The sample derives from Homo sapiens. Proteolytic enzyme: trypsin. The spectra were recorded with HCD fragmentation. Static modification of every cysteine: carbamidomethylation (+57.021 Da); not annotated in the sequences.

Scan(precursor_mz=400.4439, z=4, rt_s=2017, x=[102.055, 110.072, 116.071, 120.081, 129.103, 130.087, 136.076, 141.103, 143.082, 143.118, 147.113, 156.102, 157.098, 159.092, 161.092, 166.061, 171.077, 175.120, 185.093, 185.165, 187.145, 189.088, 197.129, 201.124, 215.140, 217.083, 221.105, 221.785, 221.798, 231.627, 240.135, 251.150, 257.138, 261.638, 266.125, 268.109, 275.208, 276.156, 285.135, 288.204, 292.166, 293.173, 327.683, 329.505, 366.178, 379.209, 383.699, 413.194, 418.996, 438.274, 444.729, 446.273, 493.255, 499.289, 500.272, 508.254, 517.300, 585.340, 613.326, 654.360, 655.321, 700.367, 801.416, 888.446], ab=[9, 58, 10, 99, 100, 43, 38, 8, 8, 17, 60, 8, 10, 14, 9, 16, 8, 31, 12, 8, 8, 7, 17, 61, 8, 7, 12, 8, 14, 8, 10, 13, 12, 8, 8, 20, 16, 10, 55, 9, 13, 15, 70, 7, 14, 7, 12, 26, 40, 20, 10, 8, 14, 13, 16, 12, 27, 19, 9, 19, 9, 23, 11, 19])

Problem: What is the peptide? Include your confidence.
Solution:
1) DIHM(ox)TPSTDFYKK | 0.99

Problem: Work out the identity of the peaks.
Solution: 110.072 [imm H] | 120.081 [imm F] | 129.103 [y1-H2O] | 130.087 [y1-NH3] | 136.076 [imm Y] | 147.113 [y1] | 201.124 [a2] | 275.208 [y2] | 293.173 [y4^2] | 366.178 [b3] | 438.274 [y3] | 444.729 [y7^2] | 493.255 [y8^2] | 585.340 [y4] | 700.367 [y5] | 801.416 [y6] | 888.446 [y7]

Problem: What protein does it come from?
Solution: Protein transport protein Sec24A (SEC24A, O95486), residues 663 to 675.